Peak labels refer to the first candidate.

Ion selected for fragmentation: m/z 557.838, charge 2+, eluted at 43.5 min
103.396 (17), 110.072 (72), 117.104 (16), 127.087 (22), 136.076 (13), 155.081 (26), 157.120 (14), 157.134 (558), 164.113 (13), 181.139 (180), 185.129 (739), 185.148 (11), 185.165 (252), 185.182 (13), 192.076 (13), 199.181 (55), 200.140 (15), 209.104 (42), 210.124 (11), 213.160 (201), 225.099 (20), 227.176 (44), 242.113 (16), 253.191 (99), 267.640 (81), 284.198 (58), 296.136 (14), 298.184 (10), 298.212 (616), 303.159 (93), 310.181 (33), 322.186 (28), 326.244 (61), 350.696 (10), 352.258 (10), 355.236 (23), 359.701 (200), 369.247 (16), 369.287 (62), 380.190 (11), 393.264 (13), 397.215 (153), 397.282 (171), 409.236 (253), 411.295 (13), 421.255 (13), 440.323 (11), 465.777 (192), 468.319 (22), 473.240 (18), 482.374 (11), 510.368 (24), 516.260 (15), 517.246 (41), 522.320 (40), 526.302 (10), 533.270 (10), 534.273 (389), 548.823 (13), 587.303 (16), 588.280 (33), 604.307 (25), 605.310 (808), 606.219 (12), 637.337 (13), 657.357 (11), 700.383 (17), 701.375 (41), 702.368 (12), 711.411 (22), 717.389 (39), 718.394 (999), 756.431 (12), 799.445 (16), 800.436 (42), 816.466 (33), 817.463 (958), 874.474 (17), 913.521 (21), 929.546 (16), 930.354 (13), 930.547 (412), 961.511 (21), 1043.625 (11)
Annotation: 181.139 y1; 310.181 y2; 397.215 y3; 534.273 y4; 605.310 y5; 303.159 y5(2+); 718.394 y6; 359.701 y6(2+); 817.463 y7; 409.236 y7(2+); 930.547 y8; 465.777 y8(2+); 1043.625 y9; 522.320 y9(2+); 185.129 b2; 298.212 b3; 397.282 b4; 510.368 b5; 164.113 y1-NH3; 380.190 y3-NH3; 516.260 y4-H2O; 517.246 y4-NH3; 587.303 y5-H2O; 588.280 y5-NH3; 700.383 y6-H2O; 350.696 y6-H2O(2+); 799.445 y7-H2O; 800.436 y7-NH3; 913.521 y8-NH3; 157.134 a2; 369.287 a4; 482.374 a5; 185.165 IV-CO internal; 199.181 LI-CO internal; 209.104 AH internal; 213.160 IV internal; 225.099 HS internal; 227.176 LI internal; 284.198 VLA internal; 296.136 AHS internal; 322.186 LAH internal; 326.244 LIV internal; 421.255 VLAH internal; 110.072 immonium H
Peptide call: ALIVLAHSER[Label:13C(6)]
Reliability: 99%
PTMs: a heavy SILAC label on R10; Chemical formula: C43[13C]6H85N15O14; Explained intensity: 91%; Bonds covered: 9 of 9; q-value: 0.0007; Precursor neutral mass: 1113.661 Da

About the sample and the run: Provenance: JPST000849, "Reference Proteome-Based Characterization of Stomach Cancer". Taxon: Homo sapiens. Experimental condition: strain: SNU-1; material: cells; health: stomach cancer; fraction: fraction 7. Proteins were cut into peptides with trypsin. The peptide ions were fragmented by HCD; the mass spectrometer was Q Exactive.